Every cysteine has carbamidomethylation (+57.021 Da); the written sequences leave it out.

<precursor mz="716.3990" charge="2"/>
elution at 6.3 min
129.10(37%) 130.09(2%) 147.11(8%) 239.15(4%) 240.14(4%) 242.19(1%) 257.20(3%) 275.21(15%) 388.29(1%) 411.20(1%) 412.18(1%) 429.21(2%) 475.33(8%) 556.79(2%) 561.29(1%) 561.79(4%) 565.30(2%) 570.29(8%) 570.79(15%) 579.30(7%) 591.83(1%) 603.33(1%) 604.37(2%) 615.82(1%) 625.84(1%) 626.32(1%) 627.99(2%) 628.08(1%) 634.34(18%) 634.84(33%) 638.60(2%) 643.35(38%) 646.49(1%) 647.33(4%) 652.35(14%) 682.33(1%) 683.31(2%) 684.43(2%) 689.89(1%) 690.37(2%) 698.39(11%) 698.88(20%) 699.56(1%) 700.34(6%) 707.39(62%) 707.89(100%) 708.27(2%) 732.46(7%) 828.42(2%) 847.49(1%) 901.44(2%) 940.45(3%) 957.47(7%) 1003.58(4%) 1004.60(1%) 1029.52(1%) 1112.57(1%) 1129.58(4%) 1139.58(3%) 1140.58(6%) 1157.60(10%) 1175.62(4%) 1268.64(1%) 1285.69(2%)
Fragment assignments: y1 = 147.11 | y2 = 275.21 | y3 = 388.29 | y4 = 475.33 | y5 = 604.37 | y6 = 732.46 | y7 = 847.49 | y8 = 1003.58 | y10 = 1175.62 | b4 = 429.21 | b6 = 700.34 | b7 = 828.42 | b8 = 957.47 | b10 = 1157.60 | b10++ = 579.30 | b11 = 1285.69 | b11++ = 643.35 | y1-H2O = 129.10 | y1-NH3 = 130.09 | y2-H2O = 257.20 | b2-H2O = 239.15 | b2-NH3 = 240.14 | b4-H2O = 411.20 | b4-NH3 = 412.18 | b6-H2O = 682.33 | b6-NH3 = 683.31 | b8-NH3 = 940.45 | b10-H2O = 1139.58 | b10-NH3 = 1140.58 | b10-H2O++ = 570.29 | b10-NH3++ = 570.79 | b11-NH3 = 1268.64 | b11-H2O++ = 634.34 | b11-NH3++ = 634.84 | p-H2O++ = 707.39 | p-NH3++ = 707.89 | int LK = 242.19
Likeliest peptide: QKGDRDKESLKK (confident)
Elemental formula: C59H106N20O21; Theoretical neutral mass: 1430.7841 Da; Explained intensity: 83%; Source protein: Outer dense fiber protein 2 (ODF2, Q5BJF6); Taxon: Homo sapiens; Measured neutral mass: 1430.783 Da

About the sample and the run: The biological material was derived from Homo sapiens. Sample conditions: material: ejaculated spermatozoa. The digesting enzyme was trypsin. MS/MS fragmentation: HCD.